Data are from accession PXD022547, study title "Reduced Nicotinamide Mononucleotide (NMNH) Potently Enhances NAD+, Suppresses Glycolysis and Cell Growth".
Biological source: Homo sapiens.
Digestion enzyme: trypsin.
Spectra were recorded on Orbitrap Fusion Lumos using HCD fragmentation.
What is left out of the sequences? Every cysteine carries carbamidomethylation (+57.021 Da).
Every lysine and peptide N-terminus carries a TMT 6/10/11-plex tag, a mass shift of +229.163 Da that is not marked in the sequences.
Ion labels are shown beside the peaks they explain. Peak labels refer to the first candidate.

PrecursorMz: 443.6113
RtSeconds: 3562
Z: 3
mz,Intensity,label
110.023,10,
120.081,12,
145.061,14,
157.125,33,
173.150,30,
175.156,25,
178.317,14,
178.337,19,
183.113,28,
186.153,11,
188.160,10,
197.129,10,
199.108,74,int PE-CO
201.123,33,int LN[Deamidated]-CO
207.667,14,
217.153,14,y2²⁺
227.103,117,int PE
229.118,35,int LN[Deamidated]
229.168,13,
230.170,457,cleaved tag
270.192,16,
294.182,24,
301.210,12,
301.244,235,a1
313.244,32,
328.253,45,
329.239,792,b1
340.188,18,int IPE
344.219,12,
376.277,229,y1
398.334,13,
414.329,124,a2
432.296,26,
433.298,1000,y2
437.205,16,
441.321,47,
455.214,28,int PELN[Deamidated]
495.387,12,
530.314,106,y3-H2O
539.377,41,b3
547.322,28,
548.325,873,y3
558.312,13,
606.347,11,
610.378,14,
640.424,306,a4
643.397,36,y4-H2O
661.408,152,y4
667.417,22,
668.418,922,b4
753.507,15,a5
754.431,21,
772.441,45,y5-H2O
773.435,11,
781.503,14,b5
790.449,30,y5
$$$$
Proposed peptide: VIPELN[Deamidated]GK
Conf.: 0.99
Theoretical neutral mass: 1327.8117 Da
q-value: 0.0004
Protein match: Glyceraldehyde-3-phosphate dehydrogenase (GAPDH, P04406)
Location: 220-227
Stretches of unproven order: I2-P3